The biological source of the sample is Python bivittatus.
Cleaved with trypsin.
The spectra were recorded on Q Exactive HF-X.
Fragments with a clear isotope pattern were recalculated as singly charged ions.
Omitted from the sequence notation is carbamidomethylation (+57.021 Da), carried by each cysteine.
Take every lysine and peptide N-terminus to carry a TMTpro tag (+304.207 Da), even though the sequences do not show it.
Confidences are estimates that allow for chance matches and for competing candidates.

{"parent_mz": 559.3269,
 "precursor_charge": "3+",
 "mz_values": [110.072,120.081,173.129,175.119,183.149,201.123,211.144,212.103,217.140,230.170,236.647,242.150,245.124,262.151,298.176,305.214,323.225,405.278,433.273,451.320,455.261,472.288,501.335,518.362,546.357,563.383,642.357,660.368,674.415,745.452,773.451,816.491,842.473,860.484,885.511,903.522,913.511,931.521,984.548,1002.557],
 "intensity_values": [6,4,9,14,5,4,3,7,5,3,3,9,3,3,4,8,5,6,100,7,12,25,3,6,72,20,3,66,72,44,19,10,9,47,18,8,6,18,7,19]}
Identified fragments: 433.27: b1 | 674.42: b3 | 546.36: b2 | 660.37: y6 | 860.48: y8 | 745.45: b4 | 472.29: y4 | 1002.56: y10 | 773.45: y7 | 931.52: y9 | 885.51: b6-18 | 175.12: y1 | 455.26: y4-17 | 816.49: b5 | 842.47: y8-18 | 173.13: internal SL-28 | 242.15: internal LQ | 903.52: b6 | 305.21: cleaved tag | 984.55: y10-18 | 405.28: a1 | 913.51: y9-18 | 518.36: a2 | 183.15: internal PL-28 | 298.18: internal SPL | 201.12: internal SL | 236.65: y4^2 | 642.36: y6-18 | 262.15: y2 | 245.12: y2-17 | 211.14: internal PL
Top candidate: QLQAASLTSPLSR - 0.99
Formula: C66[13C]7H127N19[15N]2O23
Theoretical neutral mass: 1674.9589 Da
Cleavages seen: 10 of 12
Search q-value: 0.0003